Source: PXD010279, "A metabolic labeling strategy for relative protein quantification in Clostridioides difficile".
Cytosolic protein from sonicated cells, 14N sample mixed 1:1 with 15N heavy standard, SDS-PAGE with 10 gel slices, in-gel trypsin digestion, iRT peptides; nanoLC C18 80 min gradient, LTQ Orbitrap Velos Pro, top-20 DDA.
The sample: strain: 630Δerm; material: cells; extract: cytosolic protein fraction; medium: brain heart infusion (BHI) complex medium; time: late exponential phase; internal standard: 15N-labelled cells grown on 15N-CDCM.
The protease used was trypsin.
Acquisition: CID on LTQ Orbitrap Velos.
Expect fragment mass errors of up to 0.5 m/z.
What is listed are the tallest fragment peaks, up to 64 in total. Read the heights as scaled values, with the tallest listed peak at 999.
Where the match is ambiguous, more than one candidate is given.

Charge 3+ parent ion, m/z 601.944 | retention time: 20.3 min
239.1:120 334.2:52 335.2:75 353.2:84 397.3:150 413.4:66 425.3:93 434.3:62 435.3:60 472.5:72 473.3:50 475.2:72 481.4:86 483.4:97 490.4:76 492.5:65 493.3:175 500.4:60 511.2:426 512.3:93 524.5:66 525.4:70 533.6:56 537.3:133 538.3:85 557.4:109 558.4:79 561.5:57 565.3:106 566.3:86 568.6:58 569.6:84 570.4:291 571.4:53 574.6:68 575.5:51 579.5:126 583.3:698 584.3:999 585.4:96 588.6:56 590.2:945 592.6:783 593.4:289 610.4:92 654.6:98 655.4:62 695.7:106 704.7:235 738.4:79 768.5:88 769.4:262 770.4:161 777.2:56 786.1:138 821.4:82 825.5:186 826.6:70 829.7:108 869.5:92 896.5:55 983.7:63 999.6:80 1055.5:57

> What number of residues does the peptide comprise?
Peptide length = 17 residues.

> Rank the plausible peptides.
KAGM(+15.99)ENSSSASQNVYSK [secure, 99%]

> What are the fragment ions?
* 239.1 = b3-H2O
* 397.3 = y3
* 413.4 = y7 2+
* 481.4 = b10-H2O 2+
* 483.4 = y9-H2O 2+
* 490.4 = b10 2+
* 492.5 = y9 2+
* 570.4 = y11-H2O 2+
* 579.5 = y11 2+
* 610.4 = y5
* 654.6 = b13 2+
* 704.7 = b14 2+
* 738.4 = y6
* 786.1 = b15 2+
* 821.4 = b8
* 825.5 = y7
* 826.6 = y7 13C
* 829.7 = b16 2+ or y16-H2O 2+
* 896.5 = y8

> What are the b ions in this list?
b8, b10, b13, b14 and b15.

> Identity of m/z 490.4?
Ion b10 2+ is the peak at m/z 490.4: the first 10 residues (KAGMENSSSA), charge 2+.

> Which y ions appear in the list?
y3, y5, y6, y7, y8, y9 and y11.